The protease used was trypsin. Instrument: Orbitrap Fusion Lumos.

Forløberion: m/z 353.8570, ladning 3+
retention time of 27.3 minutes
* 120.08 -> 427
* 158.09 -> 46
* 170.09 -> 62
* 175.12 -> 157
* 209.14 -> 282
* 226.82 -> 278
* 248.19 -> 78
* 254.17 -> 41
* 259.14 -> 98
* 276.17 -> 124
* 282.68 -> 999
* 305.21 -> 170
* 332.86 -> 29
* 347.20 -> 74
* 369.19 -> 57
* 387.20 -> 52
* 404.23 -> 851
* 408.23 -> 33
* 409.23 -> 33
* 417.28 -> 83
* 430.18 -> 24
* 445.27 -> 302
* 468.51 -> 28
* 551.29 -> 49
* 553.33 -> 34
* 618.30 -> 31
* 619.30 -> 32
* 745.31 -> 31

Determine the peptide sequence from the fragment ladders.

The neutral mass is 1058.549 Da for the 3+ precursor at m/z 353.8570.

y series read C-terminus first; origin at water plus a proton (19.018):
y1 175.12: +156.10 = R
y2 276.17: +101.05 = T
y3 347.20: +71.03 = A
y4 404.23: +57.03 = G
y5 551.29: +147.06 = F
How far from the last y ion to MH+? 508.27 = maybe C + T, or G + M(+15.99), after taking off the terminal +304.21; order not shown

Combined: [gap 508.27]FGATR. These steps give only the mass of each gap.

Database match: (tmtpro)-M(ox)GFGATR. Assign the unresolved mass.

Gap 508.27 -> (tmtpro)-M(ox)G (508.264)
Its calculated mass is 1058.550 Da, and the precursor gives 1058.549.

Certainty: 0.99
Explained peaks:
175.12  y1
276.17  y2
347.20  y3
404.23  y4
551.29  y5
158.09  y1-NH3
259.14  y2-NH3
387.20  y4-NH3
445.27  b2-CH4SO
120.08  immonium F
305.21  tag ion